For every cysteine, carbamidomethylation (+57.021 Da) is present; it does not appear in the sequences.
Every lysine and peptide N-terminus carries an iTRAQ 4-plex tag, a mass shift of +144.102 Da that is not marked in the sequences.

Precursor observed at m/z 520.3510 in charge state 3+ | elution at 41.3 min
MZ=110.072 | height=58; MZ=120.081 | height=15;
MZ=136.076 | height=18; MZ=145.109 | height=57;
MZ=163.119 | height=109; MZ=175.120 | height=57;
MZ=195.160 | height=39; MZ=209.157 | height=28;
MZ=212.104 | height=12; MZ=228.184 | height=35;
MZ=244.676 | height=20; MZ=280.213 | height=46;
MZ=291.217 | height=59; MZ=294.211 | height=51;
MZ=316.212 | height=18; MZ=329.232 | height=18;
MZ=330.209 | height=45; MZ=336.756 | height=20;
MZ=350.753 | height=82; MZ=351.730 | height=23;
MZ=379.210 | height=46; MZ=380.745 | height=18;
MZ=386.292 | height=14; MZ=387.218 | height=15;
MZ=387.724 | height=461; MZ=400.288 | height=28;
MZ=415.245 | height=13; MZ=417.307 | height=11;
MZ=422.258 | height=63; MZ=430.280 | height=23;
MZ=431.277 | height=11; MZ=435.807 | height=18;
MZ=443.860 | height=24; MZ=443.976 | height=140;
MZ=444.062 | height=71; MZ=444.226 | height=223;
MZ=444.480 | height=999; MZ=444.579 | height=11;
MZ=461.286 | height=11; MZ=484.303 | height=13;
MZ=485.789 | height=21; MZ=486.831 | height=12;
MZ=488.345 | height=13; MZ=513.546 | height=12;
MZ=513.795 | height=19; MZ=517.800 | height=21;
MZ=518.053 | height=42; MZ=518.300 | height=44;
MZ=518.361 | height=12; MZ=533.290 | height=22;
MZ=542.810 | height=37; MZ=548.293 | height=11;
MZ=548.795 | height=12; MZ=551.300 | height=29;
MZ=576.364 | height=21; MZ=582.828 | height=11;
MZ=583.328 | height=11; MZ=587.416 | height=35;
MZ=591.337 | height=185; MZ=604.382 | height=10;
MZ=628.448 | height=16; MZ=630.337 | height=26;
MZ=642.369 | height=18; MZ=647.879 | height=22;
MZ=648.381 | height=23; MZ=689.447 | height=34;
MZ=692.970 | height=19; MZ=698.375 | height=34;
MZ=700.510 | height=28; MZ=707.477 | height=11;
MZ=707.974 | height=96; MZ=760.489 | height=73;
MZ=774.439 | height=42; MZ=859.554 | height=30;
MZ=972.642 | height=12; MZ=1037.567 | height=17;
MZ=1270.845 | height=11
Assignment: KAVLVALKER (almost certain, 99%)
Calculated mass: 1558.0296 Da | Mass error: +1.0 ppm | Intensity explained: 16% | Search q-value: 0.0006 | Organism: Homo sapiens | Order not fixed by the main ion series: none
Peak identities: 175.120 y1, 576.364 y3, 689.447 y4, 760.489 y5, 380.745 y5^2, 859.554 y6, 430.280 y6^2, 972.642 y7, 417.307 b1, 209.157 b1^2, 488.345 b2, 244.676 b2^2, 587.416 b3, 294.211 b3^2, 350.753 b4^2, 400.288 b5^2, 435.807 b6^2, 628.448 b8^2, 692.970 b9^2, 145.109 intact tag

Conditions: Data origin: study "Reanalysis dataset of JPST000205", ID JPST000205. organism=Homo sapiens. The sample: strain: HCT116; material: cells; health: colorectal cancer; itraq mix: metastatic clone (116, 117) vs non-metastatic parent clone (114, 115). Proteins were proteolysed with trypsin. Tandem mass spectra were obtained on LTQ Orbitrap Velos.